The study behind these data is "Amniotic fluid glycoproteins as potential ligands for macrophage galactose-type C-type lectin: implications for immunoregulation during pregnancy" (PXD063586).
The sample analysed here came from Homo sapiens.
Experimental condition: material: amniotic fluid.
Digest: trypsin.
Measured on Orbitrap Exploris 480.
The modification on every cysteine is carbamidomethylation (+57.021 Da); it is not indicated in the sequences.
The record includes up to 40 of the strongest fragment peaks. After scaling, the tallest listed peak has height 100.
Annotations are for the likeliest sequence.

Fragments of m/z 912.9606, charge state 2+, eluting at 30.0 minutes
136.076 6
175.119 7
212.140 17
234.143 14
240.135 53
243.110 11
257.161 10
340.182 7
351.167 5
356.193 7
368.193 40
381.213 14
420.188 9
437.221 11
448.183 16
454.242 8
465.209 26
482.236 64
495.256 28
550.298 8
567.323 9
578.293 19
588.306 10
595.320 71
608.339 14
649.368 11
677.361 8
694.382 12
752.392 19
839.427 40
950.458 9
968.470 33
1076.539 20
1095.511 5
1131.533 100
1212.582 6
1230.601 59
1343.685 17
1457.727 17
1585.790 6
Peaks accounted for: 234.143 (y2 +SK); 381.213 (y3 +F); 495.256 (y4 +N); 608.339 (y5 +L); 752.392 (y7 +GS); 839.427 (y8 +S); 968.470 (y9 +E); 1131.533 (y10 +Y); 1230.601 (y11 +V); 1343.685 (y12 +L); 1457.727 (y13 +N); 1585.790 (y14 +Q); 240.135 (b2 +(+26)-VN); 368.193 (b3 +Q); 482.236 (b4 +N); 595.320 (b5 +L); 694.382 (b6 +V); 950.458 (y9-H2O); 1212.582 (y11-H2O); 351.167 (b3-NH3); 465.209 (b4-NH3); 578.293 (b5-NH3); 677.361 (b6-NH3); 212.140 (a2); 454.242 (a4); 567.323 (a5); 243.110 (internal NQ); 356.193 (internal QNL); 136.076 (imm Y)
Assignment: (+26)-VNQNLVYESGSLNFSK
Estimated confidence: leaning, 75%